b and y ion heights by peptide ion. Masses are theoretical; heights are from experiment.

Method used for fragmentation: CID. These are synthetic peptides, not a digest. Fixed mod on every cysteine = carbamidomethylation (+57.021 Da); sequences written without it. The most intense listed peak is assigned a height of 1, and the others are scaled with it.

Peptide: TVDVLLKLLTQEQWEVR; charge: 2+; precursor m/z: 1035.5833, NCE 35
316.15 [0.05] [b3]
403.23 [0.05] [y3]
415.22 [0.06] [b4]
441.79 [0.03] [b8++]
528.30 [0.09] [b5]
589.31 [0.15] [y4]
641.39 [0.10] [b6]
715.39 [0.09] [y11++]
717.37 [0.20] [y5]
769.48 [0.05] [b7]
771.94 [0.10] [y12++]
828.48 [0.09] [y13++]
846.41 [0.33] [y6]
878.01 [0.11] [y14++]
882.57 [0.43] [b8]
935.53 [0.12] [y15++]
974.47 [0.36] [y7]
985.06 [0.02] [y16++]
995.65 [0.31] [b9]
1075.52 [0.98] [y8]
1096.70 [0.08] [b10]
1188.60 [0.92] [y9]
1224.76 [0.06] [b11]
1301.68 [1.00] [y10]
1353.80 [0.05] [b12]
1429.78 [0.46] [y11]
1481.86 [0.06] [b13]
1542.86 [0.18] [y12]
1655.95 [0.05] [y13]
1667.94 [0.03] [b14]
1796.98 [0.03] [b15]
1896.05 [0.04] [b16]

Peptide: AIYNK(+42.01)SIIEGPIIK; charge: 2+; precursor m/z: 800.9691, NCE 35
260.20 [0.06] [y2]
348.19 [0.03] [b3]
373.28 [0.01] [y3]
462.23 [0.05] [b4]
470.33 [0.42] [y4]
527.36 [0.94] [y5]
570.36 [0.03] [y10++]
614.83 [0.13] [b11++]
627.38 [0.15] [y11++]
632.34 [0.34] [b5]
656.40 [0.71] [y6]
671.37 [0.03] [b12++]
708.91 [1.00] [y12++]
719.37 [0.09] [b6]
727.92 [0.04] [b13++]
765.45 [0.03] [y13++]
769.48 [0.80] [y7]
832.46 [0.18] [b7]
882.57 [0.25] [y8]
945.54 [0.33] [b8]
969.60 [0.80] [y9]
1074.58 [0.47] [b9]
1131.60 [0.34] [b10]
1139.70 [0.16] [y10]
1253.75 [0.14] [y11]
1341.74 [0.12] [b12]
1416.81 [0.07] [y12]
1454.83 [0.27] [b13]

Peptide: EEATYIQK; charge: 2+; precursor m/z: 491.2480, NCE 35
147.11 [0.04] [y1]
259.09 [0.03] [b2]
275.17 [0.11] [y2]
276.16 [0.02] [y4++]
362.21 [0.09] [y6++]
388.26 [0.27] [y3]
551.32 [1.00] [y4]
652.37 [0.18] [y5]
723.40 [0.14] [y6]
835.38 [0.02] [b7]
852.45 [0.02] [y7]

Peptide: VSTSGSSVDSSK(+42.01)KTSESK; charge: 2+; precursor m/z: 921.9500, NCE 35
363.19 [0.05] [y3]
432.21 [0.03] [b5]
450.22 [0.10] [y4]
519.24 [0.02] [b6]
551.27 [0.24] [y5]
582.77 [0.01] [b12++]
606.27 [0.03] [b7]
619.32 [0.06] [y11++]
662.83 [0.02] [y12++]
679.36 [0.25] [y6]
697.34 [0.04] [b14++]
705.34 [0.08] [b8]
706.35 [0.09] [y13++]
734.86 [0.16] [y14++]
740.86 [0.04] [b15++]
778.38 [0.31] [y15++]
805.38 [0.05] [b16++]
820.37 [0.47] [b9]
828.90 [0.37] [y16++]
848.90 [0.02] [b17++]
849.47 [0.24] [y7]
872.42 [0.17] [y17++]
907.40 [0.02] [b10]
936.50 [0.12] [y8]
1023.53 [1.00] [y9]
1138.56 [0.80] [y10]
1164.54 [0.02] [b12]
1237.63 [0.20] [y11]
1292.63 [0.08] [b13]
1324.66 [0.25] [y12]
1393.68 [0.11] [b14]
1411.69 [0.07] [y13]
1468.71 [0.19] [y14]
1480.71 [0.05] [b15]
1555.74 [0.05] [y15]
1609.76 [0.19] [b16]
1696.79 [0.02] [b17]

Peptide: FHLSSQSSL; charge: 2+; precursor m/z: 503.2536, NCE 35
219.13 [0.12] [y2]
243.13 [0.01] [b4++]
285.13 [0.04] [b2]
306.17 [0.09] [y3]
350.67 [0.03] [b6++]
394.19 [0.04] [b7++]
398.22 [0.07] [b3]
429.72 [0.17] [y8++]
434.22 [0.04] [y4]
437.71 [0.39] [b8++]
485.25 [1.00] [b4]
521.26 [0.05] [y5]
572.28 [0.03] [b5]
608.29 [0.04] [y6]
700.34 [0.20] [b6]
721.37 [0.03] [y7]
787.37 [0.21] [b7]
858.43 [0.01] [y8]
874.41 [0.26] [b8]

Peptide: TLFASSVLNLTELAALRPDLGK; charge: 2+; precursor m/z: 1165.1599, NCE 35
432.25 [0.07] [y4]
433.24 [0.03] [b4]
520.28 [0.02] [b5]
529.30 [0.16] [y5]
591.85 [0.05] [y11++]
607.31 [0.02] [b6]
642.37 [0.03] [y12++]
685.40 [0.41] [y6]
706.38 [0.04] [b7]
755.93 [0.08] [y14++]
798.48 [0.27] [y7]
812.48 [0.13] [y15++]
819.46 [0.07] [b8]
862.01 [0.04] [y16++]
869.52 [0.54] [y8]
901.01 [0.06] [b17++]
905.53 [0.09] [y17++]
933.50 [0.08] [b9]
940.56 [0.46] [y9]
949.04 [0.13] [y18++]
949.54 [0.14] [b18++]
984.56 [0.18] [y19++]
1007.05 [0.02] [b19++]
1046.59 [0.33] [b10]
1053.64 [0.37] [y10]
1058.09 [0.33] [y20++]
1063.60 [0.11] [b20++]
1092.11 [0.14] [b21++]
1114.64 [0.13] [y21++]
1147.64 [1.00] [b11]
1182.68 [0.18] [y11]
1276.68 [0.04] [b12]
1283.73 [0.73] [y12]
1389.76 [0.08] [b13]
1396.82 [0.25] [y13]
1460.80 [0.06] [b14]
1510.86 [0.41] [y14]
1531.84 [0.04] [b15]
1623.94 [0.52] [y15]
1644.92 [0.03] [b16]
1723.01 [0.04] [y16]
1801.02 [0.33] [b17]
1810.04 [0.08] [y17]
1897.08 [0.06] [y18]
1898.07 [0.09] [b18]
1968.11 [0.04] [y19]

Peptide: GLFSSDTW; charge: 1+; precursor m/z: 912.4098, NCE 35
306.14 [0.02] [y2]
318.18 [0.02] [b3]
405.21 [0.03] [b4]
492.25 [0.07] [b5]
508.20 [0.04] [y4]
595.24 [0.19] [y5]
607.27 [0.24] [b6]
708.32 [1.00] [b7]
742.30 [0.30] [y6]

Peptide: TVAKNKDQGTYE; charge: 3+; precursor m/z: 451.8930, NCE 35
148.06 [0.09] [y1]
201.12 [0.17] [b2]
311.12 [0.05] [y2]
379.21 [0.02] [b7++]
443.24 [0.02] [b8++]
514.30 [0.01] [b5]
522.28 [0.08] [b10++]
541.76 [0.01] [y9++]
577.28 [1.00] [y10++]
597.25 [0.02] [y5]
603.81 [0.46] [b11++]
626.81 [0.02] [y11++]